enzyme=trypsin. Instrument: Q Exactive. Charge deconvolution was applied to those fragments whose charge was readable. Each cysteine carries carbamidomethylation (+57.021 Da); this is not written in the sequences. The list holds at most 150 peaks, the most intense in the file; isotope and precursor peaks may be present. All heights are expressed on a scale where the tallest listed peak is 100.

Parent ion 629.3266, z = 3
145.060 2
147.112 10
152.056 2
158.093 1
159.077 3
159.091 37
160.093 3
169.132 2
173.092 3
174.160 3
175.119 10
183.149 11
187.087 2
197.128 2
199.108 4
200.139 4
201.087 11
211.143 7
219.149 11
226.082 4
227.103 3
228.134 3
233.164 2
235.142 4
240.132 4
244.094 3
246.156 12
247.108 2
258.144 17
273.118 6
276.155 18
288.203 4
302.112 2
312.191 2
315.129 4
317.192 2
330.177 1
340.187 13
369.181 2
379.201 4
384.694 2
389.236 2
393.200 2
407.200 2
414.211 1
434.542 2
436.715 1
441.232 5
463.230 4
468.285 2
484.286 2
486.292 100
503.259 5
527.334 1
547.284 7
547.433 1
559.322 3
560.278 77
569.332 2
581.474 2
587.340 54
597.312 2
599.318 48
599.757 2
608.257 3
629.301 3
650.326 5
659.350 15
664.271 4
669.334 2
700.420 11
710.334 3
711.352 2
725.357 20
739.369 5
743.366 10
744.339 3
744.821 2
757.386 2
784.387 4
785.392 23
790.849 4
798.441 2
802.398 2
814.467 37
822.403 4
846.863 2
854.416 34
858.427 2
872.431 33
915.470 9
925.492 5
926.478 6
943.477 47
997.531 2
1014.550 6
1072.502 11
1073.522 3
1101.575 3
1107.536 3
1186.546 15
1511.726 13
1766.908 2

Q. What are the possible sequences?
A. LRDVDWSAENLTPIEK, 99%

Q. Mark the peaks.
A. y_1 (147.11), internal SA (159.08), W immonium (159.09), W immonium 13C (160.09), internal AE-CO (173.09), internal PI-CO (183.15), internal TP (199.11), internal NL-CO (200.14), internal AE (201.09), internal PI (211.14), internal EN-H2O (226.08), internal NL (228.13), internal EN (244.09), y_2-H2O (258.14), y_2 (276.16), internal DW (302.11), internal LTP (312.19), internal AEN (315.13), internal PIE (340.19), y_3 (389.24), b_6++ (393.20), b_7++ (436.72), internal TPIE (441.23), b_8-H2O++ (463.23), y_4-H2O (468.29), b_4 (484.29), y_4 (486.29), y_5-H2O (569.33), y_5 (587.34), b_5 (599.32), b_11++ (650.33), y_6 (700.42), b_6 (785.39), y_7 (814.47), b_7-H2O (854.42), b_7 (872.43), y_8-H2O (925.49), y_8-NH3 (926.48), y_9-NH3 (997.53), y_9 (1014.55), b_9 (1072.50), y_10 (1101.58), b_10 (1186.55)

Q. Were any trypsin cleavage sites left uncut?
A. 1: after R2.

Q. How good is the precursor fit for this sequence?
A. The computed m/z is 629.3267; the error is therefore -0.1 ppm.